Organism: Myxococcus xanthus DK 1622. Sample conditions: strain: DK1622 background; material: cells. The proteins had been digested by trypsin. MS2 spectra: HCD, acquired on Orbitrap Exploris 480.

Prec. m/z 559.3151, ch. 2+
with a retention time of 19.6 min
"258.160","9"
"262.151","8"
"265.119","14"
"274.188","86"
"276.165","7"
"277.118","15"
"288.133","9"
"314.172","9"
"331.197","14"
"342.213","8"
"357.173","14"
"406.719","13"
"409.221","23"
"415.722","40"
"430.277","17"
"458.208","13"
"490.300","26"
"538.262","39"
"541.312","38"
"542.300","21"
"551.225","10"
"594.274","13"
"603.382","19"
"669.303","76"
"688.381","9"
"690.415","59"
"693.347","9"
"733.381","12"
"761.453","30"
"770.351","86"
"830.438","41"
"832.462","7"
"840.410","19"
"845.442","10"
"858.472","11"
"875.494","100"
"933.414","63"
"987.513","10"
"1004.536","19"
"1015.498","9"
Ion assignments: 276.165 [y2], 490.300 [y4], 603.382 [y5], 690.415 [y6], 761.453 [y7], 875.494 [y8], 1004.536 [y9], 357.173 [b3], 258.160 [y2-H2O], 858.472 [y8-NH3], 987.513 [y9-NH3]
Candidate: LENASLTLTR, 0.99
PTMs: none
Formula: C47H84N14O17
Calculated mass: 1116.6139 Da
Share of listed intensity explained: 29%
Residues the ladder does not order: T7-L8, T9-R10
Probably co-isolated: GEYTMEFSR, 2+, precursor 560.24. Ions: 262.151 [y2], 409.221 [y3], 538.262 [y4], 669.303 [y5], 770.351 [y6], 933.414 [y7]